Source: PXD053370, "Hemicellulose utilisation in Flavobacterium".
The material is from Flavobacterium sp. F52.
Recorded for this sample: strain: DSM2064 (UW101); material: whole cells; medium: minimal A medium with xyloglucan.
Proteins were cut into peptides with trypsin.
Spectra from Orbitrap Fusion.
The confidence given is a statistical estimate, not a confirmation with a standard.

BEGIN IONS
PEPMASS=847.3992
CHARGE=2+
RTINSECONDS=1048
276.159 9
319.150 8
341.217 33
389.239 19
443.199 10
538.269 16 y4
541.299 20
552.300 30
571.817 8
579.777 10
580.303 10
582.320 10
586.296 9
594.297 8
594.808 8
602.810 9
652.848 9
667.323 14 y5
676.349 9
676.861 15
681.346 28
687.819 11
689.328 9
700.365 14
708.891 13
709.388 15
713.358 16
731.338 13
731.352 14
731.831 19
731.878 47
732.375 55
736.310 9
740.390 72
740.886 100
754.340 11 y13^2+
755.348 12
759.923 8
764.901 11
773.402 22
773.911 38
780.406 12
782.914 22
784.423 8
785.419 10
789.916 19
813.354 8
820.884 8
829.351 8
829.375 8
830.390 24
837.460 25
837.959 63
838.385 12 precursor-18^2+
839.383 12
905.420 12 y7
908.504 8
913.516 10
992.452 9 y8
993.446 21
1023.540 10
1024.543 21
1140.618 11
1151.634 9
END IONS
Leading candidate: SVMAAEISTHEPEHR (90%)
Modified residues: none
Formula: C70H112N22O25S
Calculated monoisotopic mass: 1692.7890 Da
Cleavages seen: 5 of 14
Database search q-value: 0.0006
Precursor neutral mass: 1692.784 Da
Residues the ladder does not order: S1-V2, M3-I7, T9-H10, P12-R15
Probably co-isolated: LVQAEKDKVEYLEK [z=2] - b3 at 341.217, y3 at 389.239, b5 at 541.299, y4 at 552.300, y5 at 681.346, y6 at 780.406, b7 at 784.423, y7 at 908.504, b10 at 1140.618, y9 at 1151.634